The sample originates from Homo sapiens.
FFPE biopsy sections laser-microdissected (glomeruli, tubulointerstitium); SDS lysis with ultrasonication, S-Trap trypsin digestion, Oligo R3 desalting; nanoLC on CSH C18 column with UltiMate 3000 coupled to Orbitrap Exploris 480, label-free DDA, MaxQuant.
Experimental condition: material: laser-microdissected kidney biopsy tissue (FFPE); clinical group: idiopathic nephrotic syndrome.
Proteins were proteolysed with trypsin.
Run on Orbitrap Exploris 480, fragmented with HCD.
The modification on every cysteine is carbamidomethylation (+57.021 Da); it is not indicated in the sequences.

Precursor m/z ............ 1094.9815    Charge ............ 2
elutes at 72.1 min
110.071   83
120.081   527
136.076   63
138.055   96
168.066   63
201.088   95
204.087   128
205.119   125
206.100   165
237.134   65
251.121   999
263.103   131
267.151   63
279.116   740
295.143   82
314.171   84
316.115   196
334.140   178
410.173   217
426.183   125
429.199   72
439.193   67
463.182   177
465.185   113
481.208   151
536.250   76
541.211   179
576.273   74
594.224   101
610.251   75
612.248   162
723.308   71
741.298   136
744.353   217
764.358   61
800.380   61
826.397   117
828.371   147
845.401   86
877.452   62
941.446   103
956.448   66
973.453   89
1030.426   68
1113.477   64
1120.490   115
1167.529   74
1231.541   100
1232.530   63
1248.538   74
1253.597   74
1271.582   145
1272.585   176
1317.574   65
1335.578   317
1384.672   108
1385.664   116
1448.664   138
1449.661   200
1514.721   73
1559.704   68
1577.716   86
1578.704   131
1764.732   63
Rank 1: MFFDAELSQM[Oxidation]QTHVSDTSV
Estimated confidence: 99%
Molecular formula: C93H141N23O34S2; Theoretical neutral mass: 2187.9453 Da; Precursor error: +1.5 ppm; Matched intensity: 76%; Bond coverage: 12 of 18; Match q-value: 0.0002; From protein: Keratin, type II cytoskeletal 5 (KRT5, P13647); Precursor neutral mass: 2187.948 Da; Specificity: one end was not made by the enzyme; Residues whose order the peaks leave open: M1-F2, H13-T17, S18-V19
Assigned peaks: a2+ 251.121, b2+ 279.116, imm F 120.081, y12+ 1335.578, y7+ 744.353, internal FFD 410.173, y13+ 13C 1449.661, internal DAE 316.115, b4+ 541.211, internal FDA 334.140, internal FDAE 463.182, y12-CH4SO+ 13C 1272.585, b5+ 612.248, internal FFDA 481.208, y12-CH4SO+ 1271.582, y13+ 1448.664, b6+ 741.298, internal FD 263.103, b3+ 426.183, y2+ 205.119, y13-CH4SO+ 13C 1385.664, y10+ 1120.490, y13-CH4SO+ 1384.672, y11-NH3+ 1231.541, internal AE 201.088, y9+ 973.453, y8+ 845.401, y14+ 1577.716, internal AEL 314.171, imm H 110.071, internal FF 295.143, y11+ 1248.538, internal DAEL 429.199, y14-H2O+ 1559.704, internal HVSD 439.193, y9-NH3+ 956.448, internal HV 237.134, y12-H2O+ 1317.574, internal FF-CO 267.151